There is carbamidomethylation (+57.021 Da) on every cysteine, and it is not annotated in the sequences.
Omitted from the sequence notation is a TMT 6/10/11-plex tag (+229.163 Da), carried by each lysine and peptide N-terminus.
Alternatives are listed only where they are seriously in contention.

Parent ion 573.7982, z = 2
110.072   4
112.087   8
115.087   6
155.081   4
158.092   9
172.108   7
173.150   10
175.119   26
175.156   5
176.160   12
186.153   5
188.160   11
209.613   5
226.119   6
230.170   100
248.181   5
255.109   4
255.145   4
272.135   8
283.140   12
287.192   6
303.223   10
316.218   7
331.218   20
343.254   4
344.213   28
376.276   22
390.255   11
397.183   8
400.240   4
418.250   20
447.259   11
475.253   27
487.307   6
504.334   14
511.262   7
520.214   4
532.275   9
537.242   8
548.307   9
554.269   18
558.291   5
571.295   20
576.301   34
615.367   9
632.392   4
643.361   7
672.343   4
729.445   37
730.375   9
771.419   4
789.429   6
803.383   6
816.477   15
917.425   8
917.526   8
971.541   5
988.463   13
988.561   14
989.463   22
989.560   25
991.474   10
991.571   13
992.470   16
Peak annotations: R-NH3 immonium (112.09), y1-NH3 (158.09), y1 (175.12), cleaved tag (230.17), y2-NH3 (272.14), PGQ internal (283.14), a1 (316.22), b1 (344.21), PGQN internal (397.18), a2 (447.26), b2 (475.25), a3 (548.31), y5-NH3 (554.27), b3-H2O (558.29), y5 (571.30), b3 (576.30), y6 (672.34), b5 (730.38), y7 (803.38)
Call: NMTPGQNR (near certain, 99%)
Intensity explained: 44% | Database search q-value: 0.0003 | Protein's organism: Homo sapiens

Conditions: The sample comes from Homo sapiens. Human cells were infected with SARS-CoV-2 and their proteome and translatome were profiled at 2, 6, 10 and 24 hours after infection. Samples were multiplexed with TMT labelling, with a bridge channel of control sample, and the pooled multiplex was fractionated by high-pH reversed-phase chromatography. Sample conditions: run type: fraction series; material: cells; fraction: 4. Digestion was done with trypsin. Tandem mass spectra were obtained on Q Exactive HF by means of HCD fragmentation.